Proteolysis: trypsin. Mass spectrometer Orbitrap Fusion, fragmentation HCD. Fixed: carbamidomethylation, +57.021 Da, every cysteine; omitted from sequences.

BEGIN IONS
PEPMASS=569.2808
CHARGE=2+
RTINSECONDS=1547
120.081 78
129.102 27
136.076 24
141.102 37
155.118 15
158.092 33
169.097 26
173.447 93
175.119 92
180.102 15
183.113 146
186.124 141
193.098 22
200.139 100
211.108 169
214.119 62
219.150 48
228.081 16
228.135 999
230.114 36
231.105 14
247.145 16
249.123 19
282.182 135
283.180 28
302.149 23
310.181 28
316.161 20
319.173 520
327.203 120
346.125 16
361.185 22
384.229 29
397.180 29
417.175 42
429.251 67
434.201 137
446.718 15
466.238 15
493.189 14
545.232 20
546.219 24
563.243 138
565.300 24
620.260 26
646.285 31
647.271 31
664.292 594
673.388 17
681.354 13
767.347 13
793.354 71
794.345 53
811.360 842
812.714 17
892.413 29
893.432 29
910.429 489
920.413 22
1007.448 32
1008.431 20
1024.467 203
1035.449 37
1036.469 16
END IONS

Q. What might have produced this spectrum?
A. INVFTEDGSR
P(correct): 99%

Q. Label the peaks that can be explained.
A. y1 at 175.119; y3 at 319.173; y4 at 434.201; y5 at 563.243; y6 at 664.292; y7 at 811.360; y8 at 910.429; y9 at 1024.467; b2 at 228.135; b3 at 327.203; y1-17 at 158.092; y3-17 at 302.149; y4-17 at 417.175; y5-18 at 545.232; y5-17 at 546.219; y6-18 at 646.285; y7-18 at 793.354; y7-18^2 at 397.180; y8-18 at 892.413; y9-17 at 1007.448; b2-17 at 211.108; a2 at 200.139; NV-28 internal at 186.124; NV internal at 214.119; VF-28 internal at 219.150; VF internal at 247.145; FT internal at 249.123; TED internal at 346.125; Imm-F at 120.081

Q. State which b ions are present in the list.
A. b2 and b3.

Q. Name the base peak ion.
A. The ion observed at m/z 228.135 is b2. It represents the first 2 residues (IN), charge 1+.

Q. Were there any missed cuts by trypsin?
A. It has none.

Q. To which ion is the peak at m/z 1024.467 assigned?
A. m/z 1024.467 corresponds to y9, i.e. the last 9 residues (NVFTEDGSR), charge 1+.